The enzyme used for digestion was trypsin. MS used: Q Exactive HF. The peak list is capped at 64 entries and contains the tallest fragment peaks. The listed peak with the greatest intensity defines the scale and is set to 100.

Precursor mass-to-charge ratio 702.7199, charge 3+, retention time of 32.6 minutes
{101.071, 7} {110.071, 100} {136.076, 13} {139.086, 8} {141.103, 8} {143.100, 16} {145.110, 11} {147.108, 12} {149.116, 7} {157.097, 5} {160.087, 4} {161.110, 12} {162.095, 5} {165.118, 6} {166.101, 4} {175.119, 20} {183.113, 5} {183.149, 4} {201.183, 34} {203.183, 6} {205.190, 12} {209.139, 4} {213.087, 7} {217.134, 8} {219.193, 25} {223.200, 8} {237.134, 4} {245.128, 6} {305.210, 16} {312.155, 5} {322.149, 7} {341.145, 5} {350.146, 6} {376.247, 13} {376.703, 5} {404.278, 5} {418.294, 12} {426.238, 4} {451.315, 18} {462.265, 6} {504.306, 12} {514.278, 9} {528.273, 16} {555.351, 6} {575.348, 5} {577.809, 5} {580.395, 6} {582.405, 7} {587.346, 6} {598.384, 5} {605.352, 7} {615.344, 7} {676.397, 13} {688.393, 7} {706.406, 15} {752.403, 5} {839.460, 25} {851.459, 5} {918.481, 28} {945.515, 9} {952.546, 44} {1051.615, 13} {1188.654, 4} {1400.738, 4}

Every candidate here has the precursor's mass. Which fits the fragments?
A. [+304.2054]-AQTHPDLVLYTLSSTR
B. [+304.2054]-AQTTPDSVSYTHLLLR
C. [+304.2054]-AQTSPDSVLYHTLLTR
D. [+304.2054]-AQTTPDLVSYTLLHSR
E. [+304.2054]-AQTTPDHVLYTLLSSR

Choice E ([+304.2054]-AQTTPDHVLYTLLSSR). Number of matched b and y ions: 5 for A, 8 for B, 5 for C, 8 for D and 16 for E.

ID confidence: 99%
What each peak is: 101.071: immonium Q; 110.071: immonium H; 136.076: immonium Y; 175.119: y1; 209.139: int(HV-CO); 213.087: int(PD); 237.134: int(HV); 245.128: y2-NH3; 305.210: tag ion; 350.146: int(PDH); 376.247: b1; 462.265: y4; 504.306: b2; 528.273: b7^2; 575.348: y5; 577.809: b8^2; 587.346: b3-H2O; 605.352: b3; 676.397: y6; 688.393: b4-H2O; 706.406: b4; 839.460: y7; 918.481: b6; 952.546: y8; 1051.615: y9; 1188.654: y10; 1400.738: y12